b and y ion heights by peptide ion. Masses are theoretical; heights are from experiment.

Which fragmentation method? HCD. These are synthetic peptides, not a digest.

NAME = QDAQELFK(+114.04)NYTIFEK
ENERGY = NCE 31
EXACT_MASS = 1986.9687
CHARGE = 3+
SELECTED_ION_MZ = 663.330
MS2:
147.113 = 40 (y1);
244.093 = 20 (b2);
276.155 = 37 (y2);
315.130 = 36 (b3);
400.713 = 3 (y6++);
423.224 = 97 (y3);
443.188 = 8 (b4);
536.308 = 43 (y4);
572.231 = 22 (b5);
578.803 = 53 (y8++);
637.356 = 98 (y5);
652.338 = 57 (y9++);
685.315 = 16 (b6);
708.880 = 17 (y10++);
773.401 = 8 (y11++);
783.383 = 3 (b12++);
800.419 = 66 (y6);
832.384 = 16 (b7);
837.430 = 2 (y12++);
872.949 = 6 (y13++);
914.462 = 100 (y7);
930.462 = 5 (y14++);
1156.600 = 25 (y8);
1303.668 = 11 (y9);
1416.752 = 3 (y10)

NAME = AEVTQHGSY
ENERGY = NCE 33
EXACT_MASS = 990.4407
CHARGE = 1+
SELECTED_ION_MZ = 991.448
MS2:
182.081 = 3 (y1);
201.087 = 21 (b2);
300.155 = 19 (b3);
401.203 = 17 (b4);
463.194 = 100 (y4);
529.262 = 11 (b5);
591.252 = 5 (y5);
666.321 = 36 (b6);
692.300 = 20 (y6);
723.342 = 23 (b7);
791.368 = 8 (y7);
810.374 = 15 (b8)

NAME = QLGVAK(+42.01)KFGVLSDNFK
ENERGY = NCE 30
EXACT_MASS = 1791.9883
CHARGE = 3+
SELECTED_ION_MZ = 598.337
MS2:
147.113 = 16 (y1);
242.150 = 51 (b2);
294.181 = 10 (y2);
299.171 = 7 (b3);
362.187 = 7 (y6++);
398.240 = 14 (b4);
408.224 = 26 (y3);
411.721 = 1 (y7++);
469.277 = 10 (b5);
523.251 = 13 (y4);
577.814 = 30 (y10++);
610.283 = 68 (y5);
662.867 = 41 (y11++);
698.385 = 100 (y12++);
723.367 = 80 (y6);
747.919 = 11 (y13++);
776.430 = 100 (y14++);
822.436 = 18 (y7);
823.949 = 2 (b15++);
832.972 = 17 (y15++);
879.457 = 58 (y8);
1026.526 = 61 (y9);
1154.620 = 19 (y10)

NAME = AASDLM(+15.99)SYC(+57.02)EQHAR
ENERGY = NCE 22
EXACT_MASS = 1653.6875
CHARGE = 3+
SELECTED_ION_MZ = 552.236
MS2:
143.081 = 24 (b2);
230.114 = 5 (b3);
345.140 = 2 (b4);
458.225 = 7 (b5);
525.725 = 12 (y8++);
599.242 = 14 (y9++);
655.784 = 21 (y10++);
713.298 = 17 (y11++);
756.814 = 100 (y12++);
792.333 = 14 (y13++);
800.347 = 2 (y6)

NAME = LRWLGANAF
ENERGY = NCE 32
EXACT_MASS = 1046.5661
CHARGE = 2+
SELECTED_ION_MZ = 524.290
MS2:
166.086 = 86 (y1);
237.123 = 24 (y2);
270.192 = 14 (b2);
349.211 = 4 (b6++);
351.166 = 2 (y3);
406.232 = 6 (b7++);
441.751 = 22 (b8++);
456.272 = 9 (b3);
569.356 = 29 (b4);
626.377 = 25 (b5);
697.414 = 46 (b6);
811.457 = 100 (b7);
882.494 = 39 (b8)